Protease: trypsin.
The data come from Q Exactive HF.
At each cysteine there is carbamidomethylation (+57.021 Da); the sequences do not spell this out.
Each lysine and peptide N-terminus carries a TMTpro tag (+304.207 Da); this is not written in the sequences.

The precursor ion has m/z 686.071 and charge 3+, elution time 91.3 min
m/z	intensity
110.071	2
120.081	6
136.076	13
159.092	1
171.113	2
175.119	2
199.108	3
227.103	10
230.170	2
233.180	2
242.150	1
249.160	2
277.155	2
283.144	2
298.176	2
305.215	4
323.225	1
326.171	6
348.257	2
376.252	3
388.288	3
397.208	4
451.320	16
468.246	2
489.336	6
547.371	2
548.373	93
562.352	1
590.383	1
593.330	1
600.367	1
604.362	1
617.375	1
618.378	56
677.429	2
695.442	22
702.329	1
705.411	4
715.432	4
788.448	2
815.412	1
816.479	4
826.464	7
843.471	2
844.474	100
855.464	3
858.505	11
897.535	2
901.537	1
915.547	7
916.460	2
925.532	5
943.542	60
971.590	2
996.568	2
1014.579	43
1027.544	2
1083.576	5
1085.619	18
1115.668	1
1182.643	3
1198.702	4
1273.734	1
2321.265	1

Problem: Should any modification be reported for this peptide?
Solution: No, there is none to report.

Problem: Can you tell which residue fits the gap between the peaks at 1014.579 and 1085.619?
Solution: It works out to 71.040, which fits alanine (A) (residue mass 71.037).

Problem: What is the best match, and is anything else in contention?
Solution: {"ALEPEVAALYFPK": "99%"}

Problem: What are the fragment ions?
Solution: Imm-F (120.081), Imm-Y (136.076), internal-VA (171.113), internal-EP-28 (199.108), internal-EP (227.103), internal-VAA (242.150), internal-LY-28 (249.160), internal-LY (277.155), cleaved tag (305.215), internal-PEV (326.171), a1 (348.257), b1 (376.252), internal-PEVA (397.208), y1 (451.320), internal-PEVAA (468.246), b2 (489.336), y2 (548.373), a3 (590.383), b3-18 (600.367), b3 (618.378), y3-18 (677.429), y3 (695.442), b4 (715.432), a5 (816.479), b5-18 (826.464), b5 (844.474), y4 (858.505), a6 (915.547), b6-18 (925.532), b6 (943.542), y5 (971.590), b7-18 (996.568), b7 (1014.579), b8 (1085.619), b9 (1198.702)